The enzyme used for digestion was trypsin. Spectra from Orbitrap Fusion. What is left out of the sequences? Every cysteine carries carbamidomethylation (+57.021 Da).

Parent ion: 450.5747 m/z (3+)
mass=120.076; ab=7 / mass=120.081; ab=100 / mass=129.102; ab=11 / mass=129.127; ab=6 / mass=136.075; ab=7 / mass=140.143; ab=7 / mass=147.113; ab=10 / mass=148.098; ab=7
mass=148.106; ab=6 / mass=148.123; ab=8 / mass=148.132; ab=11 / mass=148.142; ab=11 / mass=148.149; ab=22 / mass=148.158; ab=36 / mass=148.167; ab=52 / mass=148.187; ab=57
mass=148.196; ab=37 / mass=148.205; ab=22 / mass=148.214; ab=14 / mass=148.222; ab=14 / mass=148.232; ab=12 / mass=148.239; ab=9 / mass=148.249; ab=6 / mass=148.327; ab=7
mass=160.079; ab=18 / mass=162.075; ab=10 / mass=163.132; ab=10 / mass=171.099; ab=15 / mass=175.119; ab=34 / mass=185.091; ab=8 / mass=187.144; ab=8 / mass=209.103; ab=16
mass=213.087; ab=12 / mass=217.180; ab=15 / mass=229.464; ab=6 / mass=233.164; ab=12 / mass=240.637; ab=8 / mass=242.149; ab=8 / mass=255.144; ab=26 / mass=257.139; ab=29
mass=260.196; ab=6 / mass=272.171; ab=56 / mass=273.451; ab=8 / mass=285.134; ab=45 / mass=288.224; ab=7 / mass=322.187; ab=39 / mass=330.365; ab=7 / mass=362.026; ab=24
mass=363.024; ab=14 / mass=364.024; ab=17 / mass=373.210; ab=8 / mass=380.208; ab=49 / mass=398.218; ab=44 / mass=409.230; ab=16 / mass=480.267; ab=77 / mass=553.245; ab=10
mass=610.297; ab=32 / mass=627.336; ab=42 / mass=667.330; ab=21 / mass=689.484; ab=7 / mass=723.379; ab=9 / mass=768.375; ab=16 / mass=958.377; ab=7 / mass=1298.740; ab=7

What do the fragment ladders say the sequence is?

The neutral mass is 1348.702 Da for the 3+ precursor at m/z 450.5747.

We read the y series from the C-terminus, starting from water plus a proton (19.018):
y1 175.119: +156.101 = R
y2 272.171: +97.052 = P
y3 409.230: +137.059 = H
y4 480.267: +71.037 = A
y5 627.336: +147.069 = F
From the last y ion up to MH+: 722.37 = an open gap

Beginning at a proton (1.007), read the b ions from the N-terminus:
b2 285.134: +284.127 = possibly F + H (order not shown)
b3 398.218: +113.084 = L/I
b5 610.297: +212.079 = possibly D + P (order not shown)
b6 723.379: +113.082 = L/I

Reading, N- to C-terminus: <gap 284.127>L<gap 212.079>LFAHPR (unresolved stretches are given as masses). Mass does not tell L from I, so L stands for either.

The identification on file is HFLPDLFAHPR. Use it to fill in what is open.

HF weighs 284.127, for the gap of 284.127.
PD weighs 212.080, for the gap of 212.079.
The whole peptide comes to 1348.704 Da, against 1348.702 measured.

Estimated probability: 99%
Fragment annotation:
120.081 → F immonium
175.119 → y1
185.091 → int PD-CO
209.103 → int AH
213.087 → int PD
240.637 → y4²⁺
255.144 → y2-NH3
257.139 → a2
272.171 → y2
285.134 → b2
380.208 → b3-H2O
398.218 → b3
409.230 → y3
480.267 → y4
610.297 → b5
627.336 → y5
723.379 → b6